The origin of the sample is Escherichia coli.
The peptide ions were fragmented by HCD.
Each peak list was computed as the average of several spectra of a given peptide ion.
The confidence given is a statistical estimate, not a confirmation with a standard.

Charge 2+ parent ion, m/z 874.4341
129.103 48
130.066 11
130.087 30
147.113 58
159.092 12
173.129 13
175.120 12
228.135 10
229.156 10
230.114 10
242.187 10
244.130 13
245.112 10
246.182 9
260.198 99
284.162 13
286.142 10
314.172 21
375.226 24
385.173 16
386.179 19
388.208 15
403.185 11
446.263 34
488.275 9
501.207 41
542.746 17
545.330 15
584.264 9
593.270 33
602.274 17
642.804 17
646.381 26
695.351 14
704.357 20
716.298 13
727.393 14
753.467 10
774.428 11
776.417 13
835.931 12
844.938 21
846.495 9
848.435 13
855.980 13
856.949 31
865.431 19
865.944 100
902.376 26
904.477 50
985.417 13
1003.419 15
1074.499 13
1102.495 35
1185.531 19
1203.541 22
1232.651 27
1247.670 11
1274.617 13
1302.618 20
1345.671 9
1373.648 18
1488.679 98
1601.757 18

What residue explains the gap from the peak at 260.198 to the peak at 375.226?
Subtraction gives 115.028, which matches the residue mass of aspartate (D) (115.027).

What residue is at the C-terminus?
Lysine, symbol K.

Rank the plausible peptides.
RNDDNTWTVTVADLK, probability 99%

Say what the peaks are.
260.198 = y2, 1488.679 = b13, 147.113 = y1, 129.103 = y1-H2O, 501.207 = b4, 1102.495 = b9, 446.263 = y4, 593.270 = b10-H2O^2, 130.087 = y1-NH3, 902.376 = b7, 646.381 = y6, 375.226 = y3, 1203.541 = b10, 1302.618 = b11, 386.179 = b3, 865.431 = parent-H2O^2, 1185.531 = b10-H2O, 1373.648 = b12, 1601.757 = b14, 602.274 = b10^2, 542.746 = b9-H2O^2, 642.804 = b11-H2O^2, 1003.419 = b8, 545.330 = y5, 985.417 = b8-H2O, 1274.617 = a11, 1074.499 = a9, 716.298 = b6, 159.092 = Imm-W, 1247.670 = y11, 242.187 = y2-H2O, 286.142 = internal VAD, 846.495 = y8, 1345.671 = y12-NH3

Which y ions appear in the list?
y1, y2, y3, y4, y5, y6, y8 and y11.

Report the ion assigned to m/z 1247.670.
You are looking at y11 at m/z 1247.670, which corresponds to the last 11 residues (NTWTVTVADLK), charge 1+.